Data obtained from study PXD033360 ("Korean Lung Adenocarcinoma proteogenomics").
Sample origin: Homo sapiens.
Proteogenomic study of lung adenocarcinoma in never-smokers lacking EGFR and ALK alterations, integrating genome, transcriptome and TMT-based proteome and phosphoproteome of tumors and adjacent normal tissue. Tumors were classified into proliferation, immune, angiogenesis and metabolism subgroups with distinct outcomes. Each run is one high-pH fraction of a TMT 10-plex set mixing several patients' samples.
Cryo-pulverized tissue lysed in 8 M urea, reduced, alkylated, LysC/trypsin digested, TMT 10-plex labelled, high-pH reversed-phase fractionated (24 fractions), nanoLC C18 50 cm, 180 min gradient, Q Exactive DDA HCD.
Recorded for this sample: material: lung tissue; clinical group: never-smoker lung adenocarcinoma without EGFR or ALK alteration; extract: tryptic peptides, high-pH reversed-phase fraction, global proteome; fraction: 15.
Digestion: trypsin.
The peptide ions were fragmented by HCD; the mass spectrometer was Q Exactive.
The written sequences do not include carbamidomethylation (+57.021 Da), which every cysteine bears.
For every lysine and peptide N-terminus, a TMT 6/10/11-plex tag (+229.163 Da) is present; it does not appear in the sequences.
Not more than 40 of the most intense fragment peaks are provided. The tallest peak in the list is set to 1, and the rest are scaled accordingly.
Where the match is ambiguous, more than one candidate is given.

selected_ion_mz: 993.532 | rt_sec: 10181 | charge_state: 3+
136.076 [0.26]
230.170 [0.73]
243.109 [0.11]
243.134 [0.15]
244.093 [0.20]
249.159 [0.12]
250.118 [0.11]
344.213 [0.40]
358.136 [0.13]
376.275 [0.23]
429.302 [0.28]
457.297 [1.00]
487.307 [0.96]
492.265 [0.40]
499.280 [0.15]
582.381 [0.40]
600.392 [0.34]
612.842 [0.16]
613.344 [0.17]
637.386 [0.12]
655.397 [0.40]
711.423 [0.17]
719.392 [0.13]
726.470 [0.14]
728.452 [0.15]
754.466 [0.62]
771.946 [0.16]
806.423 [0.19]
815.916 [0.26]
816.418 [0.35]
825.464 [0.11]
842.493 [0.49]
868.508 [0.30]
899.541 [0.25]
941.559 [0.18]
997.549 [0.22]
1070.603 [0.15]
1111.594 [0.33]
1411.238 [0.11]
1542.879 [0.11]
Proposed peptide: FDLNSPWEAFPVYRQPPESLK 0.90
PTMs: only the fixed ones; Protein: NADH dehydrogenase [ubiquinone] iron-sulfur protein 3, mitochondrial (NDUFS3, O75489); Protein's organism: Homo sapiens; Observed mass: 2977.574 Da
Explained peaks: tag ion (230.170), b2 (492.265), y4-H2O^2+ (344.213), imm(Y) (136.076), y6 (899.541), y1 (376.275), b5 (806.423), y11^2+ (771.946), b4 (719.392), y11 (1542.879)